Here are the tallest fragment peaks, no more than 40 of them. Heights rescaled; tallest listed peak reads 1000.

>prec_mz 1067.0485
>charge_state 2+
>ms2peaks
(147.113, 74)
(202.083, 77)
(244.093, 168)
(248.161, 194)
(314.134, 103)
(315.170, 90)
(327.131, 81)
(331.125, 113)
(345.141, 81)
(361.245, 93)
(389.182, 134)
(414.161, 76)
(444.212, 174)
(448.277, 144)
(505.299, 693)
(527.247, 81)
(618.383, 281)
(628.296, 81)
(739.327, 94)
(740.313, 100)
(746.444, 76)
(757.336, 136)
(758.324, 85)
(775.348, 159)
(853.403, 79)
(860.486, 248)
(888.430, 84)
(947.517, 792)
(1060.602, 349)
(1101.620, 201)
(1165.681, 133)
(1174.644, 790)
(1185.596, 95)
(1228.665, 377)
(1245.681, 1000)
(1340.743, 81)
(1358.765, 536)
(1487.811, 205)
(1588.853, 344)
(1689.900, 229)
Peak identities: 147.113 is y1, 248.161 is y2, 361.245 is y3, 448.277 is y4, 505.299 is y5, 618.383 is y6, 746.444 is y7, 860.486 is y8, 947.517 is y9, 1060.602 is y10, 1174.644 is y11, 1245.681 is y12, 1358.765 is y13, 1487.811 is y14, 1588.853 is y15, 1689.900 is y16, 315.170 is b3, 444.212 is b4, 775.348 is b7, 888.430 is b8, 1228.665 is y12-NH3, 527.247 is b5-H2O, 628.296 is b6-H2O, 757.336 is b7-H2O, 758.324 is b7-NH3, 202.083 is int. SN, 244.093 is int. NE, 327.131 is int. NET-H2O, 331.125 is int. SNE, 345.141 is int. NET
Peptide call: LSNETTELANLSNQIGSLTK (prob. 99%)
Formula: C89H153N25O35 | Mass error: -6.4 ppm | Backbone bonds with an ion: 17 of 19 | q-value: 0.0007 | Precursor neutral mass: 2132.082 Da

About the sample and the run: Sample from Sordaria macrospora. Recorded for this sample: material: mycelium; medium: Sordaria Westergaard's medium with 50 nM biotin and 40 mg/L arginine; time: 4 days growth; treatment: biotin boost 10 µM, 30 min; extract: biotin affinity purification (Strep-Tactin). Cleavage enzyme: trypsin. Note that the instrument was Q Exactive HF. Charge deconvolution was applied to those fragments whose charge was readable.